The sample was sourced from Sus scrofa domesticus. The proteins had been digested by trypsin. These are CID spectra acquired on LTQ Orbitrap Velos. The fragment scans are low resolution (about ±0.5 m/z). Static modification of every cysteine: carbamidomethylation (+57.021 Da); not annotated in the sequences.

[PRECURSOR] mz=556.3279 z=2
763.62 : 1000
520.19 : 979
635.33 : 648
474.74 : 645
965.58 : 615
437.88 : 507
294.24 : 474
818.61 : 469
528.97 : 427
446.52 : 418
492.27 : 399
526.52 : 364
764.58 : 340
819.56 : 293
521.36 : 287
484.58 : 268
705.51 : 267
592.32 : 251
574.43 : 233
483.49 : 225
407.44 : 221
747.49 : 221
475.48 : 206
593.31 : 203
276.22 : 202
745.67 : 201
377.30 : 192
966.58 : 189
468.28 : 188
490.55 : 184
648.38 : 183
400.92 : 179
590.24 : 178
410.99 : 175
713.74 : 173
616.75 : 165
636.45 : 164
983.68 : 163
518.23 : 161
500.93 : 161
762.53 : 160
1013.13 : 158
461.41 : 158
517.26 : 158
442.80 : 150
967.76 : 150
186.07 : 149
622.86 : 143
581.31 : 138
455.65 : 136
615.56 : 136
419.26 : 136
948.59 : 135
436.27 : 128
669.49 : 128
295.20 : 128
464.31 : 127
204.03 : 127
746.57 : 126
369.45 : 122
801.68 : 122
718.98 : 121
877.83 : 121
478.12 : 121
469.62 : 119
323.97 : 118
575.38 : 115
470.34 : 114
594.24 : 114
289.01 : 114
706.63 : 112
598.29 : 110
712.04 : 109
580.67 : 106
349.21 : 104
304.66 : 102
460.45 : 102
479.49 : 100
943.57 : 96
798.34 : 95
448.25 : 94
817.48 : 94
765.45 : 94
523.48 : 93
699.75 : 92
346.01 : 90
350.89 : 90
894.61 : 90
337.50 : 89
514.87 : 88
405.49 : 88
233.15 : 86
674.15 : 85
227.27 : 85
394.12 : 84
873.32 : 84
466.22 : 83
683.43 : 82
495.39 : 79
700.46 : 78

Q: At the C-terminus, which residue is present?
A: It is lysine (K).

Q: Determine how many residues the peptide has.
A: It has 9 residues.

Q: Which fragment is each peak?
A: y2-H2O (276.22); y2 (294.24); b3 (349.21); y3 (407.44); y7 2+ (446.52); y8 2+ (474.74); y4 (520.19); y4 13C (521.36); b5-H2O (574.43); b5 (592.32); y5 (635.33); y5 13C (636.45); b6 (705.51); b6 13C (706.63); y6 (763.62); y6 13C (764.58); b7 (818.61); b7 13C (819.56); y8 or b8-NH3 (948.59); b8 (965.58); b8 13C (966.58)

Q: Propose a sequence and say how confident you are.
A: YGKKDLLFK (secure)

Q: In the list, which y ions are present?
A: y2, y3, y4, y5, y6, y7 and y8.

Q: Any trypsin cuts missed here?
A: 2 (after K3 and K4).

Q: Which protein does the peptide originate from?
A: Leucine zipper protein 2 (LUZP2, A0A8D0WZU1), residues 166 to 174.

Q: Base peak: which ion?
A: Peak m/z 763.62 -> y6: the last 6 residues (KDLLFK), charge 1+.